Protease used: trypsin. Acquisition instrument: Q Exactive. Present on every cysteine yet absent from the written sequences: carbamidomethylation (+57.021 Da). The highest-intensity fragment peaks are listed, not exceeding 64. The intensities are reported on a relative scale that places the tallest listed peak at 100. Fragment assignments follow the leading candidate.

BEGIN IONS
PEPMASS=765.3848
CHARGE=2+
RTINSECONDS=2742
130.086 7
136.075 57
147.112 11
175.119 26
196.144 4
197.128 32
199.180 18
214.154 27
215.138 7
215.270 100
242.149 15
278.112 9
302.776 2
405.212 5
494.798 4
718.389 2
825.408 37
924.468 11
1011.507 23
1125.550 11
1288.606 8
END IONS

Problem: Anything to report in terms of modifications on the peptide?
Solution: None.

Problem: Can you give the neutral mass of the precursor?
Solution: 1528.755 Da; that is (m/z − 1.00728) times 2.

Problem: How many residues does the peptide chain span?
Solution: Peptide length = 13 residues.

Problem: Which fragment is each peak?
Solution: y1 +K 147.112, y7 825.408, y8 +V 924.468, y9 +S 1011.507, y10 +N 1125.550, y11 +Y 1288.606, b2 +QL 242.149, b3 +Y 405.212, y1-17 130.086, a2 214.154, YN internal 278.112, Imm-Y 136.075

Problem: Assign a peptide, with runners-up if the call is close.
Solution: QLYNSVTSNYNVK - 0.99